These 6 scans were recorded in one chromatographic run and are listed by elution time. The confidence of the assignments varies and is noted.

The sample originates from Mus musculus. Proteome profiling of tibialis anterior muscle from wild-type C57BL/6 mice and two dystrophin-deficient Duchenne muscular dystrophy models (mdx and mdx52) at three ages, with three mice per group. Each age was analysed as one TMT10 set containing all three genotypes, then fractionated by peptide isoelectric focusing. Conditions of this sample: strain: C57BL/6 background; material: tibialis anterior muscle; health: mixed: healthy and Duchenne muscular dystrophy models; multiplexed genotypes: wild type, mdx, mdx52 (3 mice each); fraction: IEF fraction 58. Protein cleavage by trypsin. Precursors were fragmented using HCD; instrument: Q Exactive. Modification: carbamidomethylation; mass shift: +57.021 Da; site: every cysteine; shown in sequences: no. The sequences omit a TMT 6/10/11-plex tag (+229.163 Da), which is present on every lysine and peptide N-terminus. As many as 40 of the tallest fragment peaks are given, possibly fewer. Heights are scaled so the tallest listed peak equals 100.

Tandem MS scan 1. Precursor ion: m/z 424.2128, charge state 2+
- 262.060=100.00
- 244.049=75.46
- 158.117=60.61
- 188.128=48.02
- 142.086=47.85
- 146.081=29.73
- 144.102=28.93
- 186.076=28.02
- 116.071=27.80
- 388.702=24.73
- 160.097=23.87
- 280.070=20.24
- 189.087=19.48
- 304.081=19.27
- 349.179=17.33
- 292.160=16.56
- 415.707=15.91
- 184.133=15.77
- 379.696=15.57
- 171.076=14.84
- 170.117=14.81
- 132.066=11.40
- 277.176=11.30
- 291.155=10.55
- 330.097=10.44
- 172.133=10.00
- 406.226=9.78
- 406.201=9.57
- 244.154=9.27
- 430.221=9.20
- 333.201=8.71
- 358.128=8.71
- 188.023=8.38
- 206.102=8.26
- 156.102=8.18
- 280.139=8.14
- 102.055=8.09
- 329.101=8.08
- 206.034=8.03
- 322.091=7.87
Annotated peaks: no ion series assigned
What it could be: unassigned

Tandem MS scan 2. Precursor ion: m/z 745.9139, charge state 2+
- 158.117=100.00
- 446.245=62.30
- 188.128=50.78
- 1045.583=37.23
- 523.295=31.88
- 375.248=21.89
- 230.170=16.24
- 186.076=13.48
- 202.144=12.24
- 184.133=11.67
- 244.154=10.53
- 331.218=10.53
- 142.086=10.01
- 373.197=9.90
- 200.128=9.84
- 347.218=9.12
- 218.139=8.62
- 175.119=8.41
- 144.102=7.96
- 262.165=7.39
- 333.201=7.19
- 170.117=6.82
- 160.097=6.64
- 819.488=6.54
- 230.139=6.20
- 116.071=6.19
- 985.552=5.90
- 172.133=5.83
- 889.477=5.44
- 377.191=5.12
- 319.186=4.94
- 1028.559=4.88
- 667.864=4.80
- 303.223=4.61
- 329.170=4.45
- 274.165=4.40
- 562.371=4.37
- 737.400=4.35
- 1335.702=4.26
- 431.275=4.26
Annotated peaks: 175.119 (y1), 230.170 (cleaved tag), 303.223 (a1), 331.218 (b1), 446.245 (b2), 523.295 (y7^2), 737.400 (prec-NH3^2), 819.488 (y5), 1028.559 (y7-NH3), 1045.583 (y7)
What it could be:
1. TDPETGKER | 95%

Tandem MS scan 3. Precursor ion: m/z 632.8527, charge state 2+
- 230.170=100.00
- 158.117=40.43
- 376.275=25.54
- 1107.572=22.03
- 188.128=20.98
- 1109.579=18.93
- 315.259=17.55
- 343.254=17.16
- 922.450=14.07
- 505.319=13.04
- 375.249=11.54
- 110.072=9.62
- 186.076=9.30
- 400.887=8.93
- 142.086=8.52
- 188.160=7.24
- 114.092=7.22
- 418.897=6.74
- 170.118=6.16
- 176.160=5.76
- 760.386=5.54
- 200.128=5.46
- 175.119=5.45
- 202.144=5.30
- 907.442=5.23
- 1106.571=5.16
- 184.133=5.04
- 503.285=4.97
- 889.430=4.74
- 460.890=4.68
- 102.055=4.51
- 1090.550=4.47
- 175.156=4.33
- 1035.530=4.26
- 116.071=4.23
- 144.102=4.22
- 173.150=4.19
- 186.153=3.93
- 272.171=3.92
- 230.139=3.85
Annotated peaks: 102.055 (imm E), 230.170 (cleaved tag), 315.259 (a1), 343.254 (b1), 376.275 (y1), 503.285 (b2), 505.319 (y2), 760.386 (b5), 889.430 (b6), 922.450 (y6)
What it could be:
1. LCAGEEK | 35%
2. other | 65%

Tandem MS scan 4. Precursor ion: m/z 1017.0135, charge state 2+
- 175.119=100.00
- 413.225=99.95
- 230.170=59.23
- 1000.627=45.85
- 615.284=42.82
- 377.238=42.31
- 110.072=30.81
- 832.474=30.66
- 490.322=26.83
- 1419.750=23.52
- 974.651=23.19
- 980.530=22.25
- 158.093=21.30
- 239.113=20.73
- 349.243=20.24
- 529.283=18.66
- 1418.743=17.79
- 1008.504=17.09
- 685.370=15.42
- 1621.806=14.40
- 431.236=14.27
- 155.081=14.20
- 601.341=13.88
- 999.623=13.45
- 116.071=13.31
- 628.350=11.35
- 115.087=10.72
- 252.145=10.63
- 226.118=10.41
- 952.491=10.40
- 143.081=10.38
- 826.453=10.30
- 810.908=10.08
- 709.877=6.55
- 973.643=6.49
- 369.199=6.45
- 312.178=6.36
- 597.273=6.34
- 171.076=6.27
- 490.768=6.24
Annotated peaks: 110.072 (imm H), 158.093 (y1-NH3), 175.119 (y1), 230.170 (cleaved tag), 239.113 (TH internal), 312.178 (y2), 349.243 (a1), 377.238 (b1), 413.225 (y3), 490.322 (b2), 597.273 (y5-H2O), 615.284 (y5), 709.877 (b10^2), 810.908 (b12^2), 832.474 (b5), 1008.504 (prec-NH3^2), 1418.743 (b10), 1419.750 (b10 isotope)
What it could be:
1. FIINDREVSDSDTHR | 99%

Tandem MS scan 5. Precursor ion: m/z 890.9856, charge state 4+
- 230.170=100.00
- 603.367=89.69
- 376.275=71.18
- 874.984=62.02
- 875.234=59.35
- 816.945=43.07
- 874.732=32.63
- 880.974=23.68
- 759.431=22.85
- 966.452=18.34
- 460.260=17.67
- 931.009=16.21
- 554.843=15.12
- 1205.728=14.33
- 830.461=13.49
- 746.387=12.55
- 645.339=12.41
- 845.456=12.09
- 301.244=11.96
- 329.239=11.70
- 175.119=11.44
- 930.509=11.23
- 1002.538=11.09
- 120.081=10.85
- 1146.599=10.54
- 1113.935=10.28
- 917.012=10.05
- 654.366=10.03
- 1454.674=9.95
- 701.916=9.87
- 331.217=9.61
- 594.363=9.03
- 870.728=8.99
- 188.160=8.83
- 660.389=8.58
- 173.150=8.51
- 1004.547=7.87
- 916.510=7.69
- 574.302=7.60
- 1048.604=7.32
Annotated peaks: no ion series assigned
What it could be: no confident match

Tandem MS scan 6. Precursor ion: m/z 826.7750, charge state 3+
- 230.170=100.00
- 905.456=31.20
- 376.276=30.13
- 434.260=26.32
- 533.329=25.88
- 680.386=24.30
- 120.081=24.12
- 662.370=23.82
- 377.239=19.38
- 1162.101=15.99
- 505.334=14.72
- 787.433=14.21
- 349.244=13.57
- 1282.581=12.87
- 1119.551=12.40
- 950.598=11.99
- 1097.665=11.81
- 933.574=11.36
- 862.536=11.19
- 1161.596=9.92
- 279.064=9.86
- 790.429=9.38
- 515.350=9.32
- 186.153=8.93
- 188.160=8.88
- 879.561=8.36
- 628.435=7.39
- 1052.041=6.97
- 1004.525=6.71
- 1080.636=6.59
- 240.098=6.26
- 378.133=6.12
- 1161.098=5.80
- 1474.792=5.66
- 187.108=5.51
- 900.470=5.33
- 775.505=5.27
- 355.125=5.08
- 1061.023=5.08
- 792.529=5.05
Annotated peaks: 120.081 (imm F), 230.170 (cleaved tag), 376.276 (y1), 378.133 (FDD internal), 515.350 (y2-NH3), 787.433 (y12^2), 790.429 (b5), 905.456 (b6), 1004.525 (b7), 1474.792 (y11)
What it could be:
1. VQAFDDVSSHSWLSSARK | 60%
2. other | 40%